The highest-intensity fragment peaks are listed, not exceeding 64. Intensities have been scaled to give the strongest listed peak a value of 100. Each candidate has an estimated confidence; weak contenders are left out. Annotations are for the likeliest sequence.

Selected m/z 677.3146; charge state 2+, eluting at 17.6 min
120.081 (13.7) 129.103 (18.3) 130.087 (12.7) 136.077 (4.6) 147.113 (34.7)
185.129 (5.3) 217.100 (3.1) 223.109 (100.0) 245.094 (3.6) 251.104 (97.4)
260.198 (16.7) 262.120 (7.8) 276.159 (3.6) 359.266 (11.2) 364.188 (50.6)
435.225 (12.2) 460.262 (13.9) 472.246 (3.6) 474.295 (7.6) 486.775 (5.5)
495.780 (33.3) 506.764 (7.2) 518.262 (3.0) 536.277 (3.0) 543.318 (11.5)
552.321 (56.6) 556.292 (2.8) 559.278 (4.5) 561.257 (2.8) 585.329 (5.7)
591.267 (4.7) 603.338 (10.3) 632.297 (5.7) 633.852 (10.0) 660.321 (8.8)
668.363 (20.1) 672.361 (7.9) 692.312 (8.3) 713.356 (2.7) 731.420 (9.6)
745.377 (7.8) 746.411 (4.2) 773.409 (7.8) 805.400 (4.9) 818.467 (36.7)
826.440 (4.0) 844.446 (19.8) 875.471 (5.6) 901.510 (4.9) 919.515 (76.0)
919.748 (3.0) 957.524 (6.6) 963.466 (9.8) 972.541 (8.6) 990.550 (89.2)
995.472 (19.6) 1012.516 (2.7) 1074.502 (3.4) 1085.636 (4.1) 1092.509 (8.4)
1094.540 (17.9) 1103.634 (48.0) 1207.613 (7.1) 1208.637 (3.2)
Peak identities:
147.11  y1
276.16  y2
591.27  y5
692.31  y6
805.40  y7
963.47  y9
1092.51  y10
262.12  b2
129.10  y1-H2O
130.09  y1-NH3
1074.50  y10-H2O
245.09  b2-NH3
120.08  immonium F
Ranked matches: {"FNEGTLTAEDEK": "high"}
Precursor error: +3.7 ppm | Intensity explained: 13% | Backbone bonds with an ion: 7 of 11 | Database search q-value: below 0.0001 | Protein match: Formylmethanofuran dehydrogenase subunit E related protein (MMP0965, Q6LYM5) | Residues: 108-119 | Taxon: Methanococcus maripaludis | Order not fixed by the main ion series: F1-N2, G4-T5, A8-D10
Probable co-eluting peptide: SYLATSKEDVLK (2+, m/z 677.37): b2 251.10, y2 260.20, y3 359.27, b3 364.19, b4 435.23, y4 474.30, b5 536.28, y5 603.34, y7 818.47, y8 919.52, y9 990.55, b9 995.47, b10 1094.54, y10 1103.63

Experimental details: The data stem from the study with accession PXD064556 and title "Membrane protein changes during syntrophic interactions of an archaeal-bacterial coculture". Species listed for the study: Nitratidesulfovibrio vulgaris str. Hildenborough and Methanococcus maripaludis S2. Recorded for this sample: material: whole cells; medium: CCMA medium, anaerobic, 37 °C; time: stationary phase. Protein digestion was performed with trypsin. Spectra from Orbitrap Exploris 480, fragmentation method HCD.